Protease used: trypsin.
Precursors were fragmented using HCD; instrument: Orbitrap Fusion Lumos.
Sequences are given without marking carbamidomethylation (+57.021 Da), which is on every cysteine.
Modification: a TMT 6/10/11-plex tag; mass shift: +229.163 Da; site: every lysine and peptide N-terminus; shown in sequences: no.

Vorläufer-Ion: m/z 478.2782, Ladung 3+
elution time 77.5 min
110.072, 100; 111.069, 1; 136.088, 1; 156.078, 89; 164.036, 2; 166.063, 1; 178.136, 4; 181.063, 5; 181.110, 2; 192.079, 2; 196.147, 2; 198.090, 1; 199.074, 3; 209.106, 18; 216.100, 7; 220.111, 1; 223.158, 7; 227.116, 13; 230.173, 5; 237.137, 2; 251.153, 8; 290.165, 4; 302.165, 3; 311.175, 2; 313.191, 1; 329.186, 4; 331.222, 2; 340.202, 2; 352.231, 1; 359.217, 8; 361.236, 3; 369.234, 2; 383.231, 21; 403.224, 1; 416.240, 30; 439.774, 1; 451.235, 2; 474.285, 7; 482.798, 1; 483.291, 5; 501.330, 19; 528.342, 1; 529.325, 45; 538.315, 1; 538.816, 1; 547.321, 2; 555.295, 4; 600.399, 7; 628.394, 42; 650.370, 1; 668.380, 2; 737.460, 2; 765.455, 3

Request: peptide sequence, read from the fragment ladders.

The neutral mass is 1431.813 Da for the 3+ precursor at m/z 478.2782.

y ions, from the C-terminus, starting at water plus a proton (19.018):
y1 156.078: +137.060 = H
y2 227.116: +71.038 = A
y3 340.202: +113.086 = L/I
y5 555.295: +215.093 = a gap that could be N + T, or Q + S
y6 668.380: +113.085 = L/I
MH+ - last y ion: 764.44 = a gap, left open

b series (read from the N-terminus; start 1.007, a proton):
b1 359.217: +358.210 = E with the terminal +229.16
b2 416.240: +57.023 = G
b3 529.325: +113.085 = L/I
b4 628.394: +99.069 = V
b5 765.455: +137.061 = H

That gives EGLVHL[gap 215.093]LAH; these steps do not settle the rest. L is written for L/I.

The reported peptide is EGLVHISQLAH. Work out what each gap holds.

- SQ: calculated 215.091, observed 215.093
Calculated mass 1431.804 Da; observed 1431.813 Da.

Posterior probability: 99%
Fragment assignments: [(156.078, "y1"), (227.116, "y2"), (340.202, "y3"), (555.295, "y5"), (668.380, "y6"), (403.224, "y7++"), (359.217, "b1"), (416.240, "b2"), (529.325, "b3"), (628.394, "b4"), (765.455, "b5"), (383.231, "b5++"), (439.774, "b6++"), (483.291, "b7++"), (547.321, "b8++"), (209.106, "y2-H2O"), (451.235, "y4-NH3"), (650.370, "y6-H2O"), (474.285, "b7-H2O++"), (538.315, "b8-H2O++"), (331.222, "a1"), (501.330, "a3"), (600.399, "a4"), (737.460, "a5"), (198.090, "int. SQ-H2O"), (216.100, "int. SQ"), (223.158, "int. HI-CO"), (237.137, "int. VH"), (251.153, "int. HI"), (311.175, "int. ISQ-H2O"), (313.191, "int. QLA"), (329.186, "int. ISQ"), (110.072, "immonium H"), (230.173, "intact tag"), (538.816, "b8-H2O++ M+1")]